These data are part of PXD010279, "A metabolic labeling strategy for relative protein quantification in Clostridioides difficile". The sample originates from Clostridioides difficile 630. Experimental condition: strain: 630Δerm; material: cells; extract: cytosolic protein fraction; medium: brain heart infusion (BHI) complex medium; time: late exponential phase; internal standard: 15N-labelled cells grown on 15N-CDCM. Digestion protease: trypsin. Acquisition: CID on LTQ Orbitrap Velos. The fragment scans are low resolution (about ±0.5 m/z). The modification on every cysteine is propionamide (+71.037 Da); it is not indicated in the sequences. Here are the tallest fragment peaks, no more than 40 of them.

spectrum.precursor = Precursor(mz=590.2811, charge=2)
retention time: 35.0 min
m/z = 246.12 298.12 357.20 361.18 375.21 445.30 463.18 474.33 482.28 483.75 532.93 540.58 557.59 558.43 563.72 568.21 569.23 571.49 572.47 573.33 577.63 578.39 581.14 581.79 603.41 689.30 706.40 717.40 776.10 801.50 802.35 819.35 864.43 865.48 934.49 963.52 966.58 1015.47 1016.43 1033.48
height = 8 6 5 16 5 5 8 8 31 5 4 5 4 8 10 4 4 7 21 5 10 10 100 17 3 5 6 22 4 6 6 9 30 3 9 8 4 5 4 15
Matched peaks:
mz,ion
581.14,parent-H2O²⁺
482.28,y8²⁺
864.43,y7
717.40,y6
361.18,y3
1033.48,b9
819.35,b7
934.49,b8
463.18,b4
246.12,y2
963.52,y8
474.33,y4
298.12,b3-H2O
802.35,b7-NH3
706.40,b6
801.50,b7-H2O
1015.47,b9-H2O
445.30,b4-H2O
689.30,b6-NH3
532.93,y9²⁺
603.41,y5
865.48,y7 M+1
Peptide call: DTVM(+15.99)NEIDVK - 0.99
Mods: oxidation on M4
Cleavages seen: 9 of 9
Order not fixed by the main ion series: none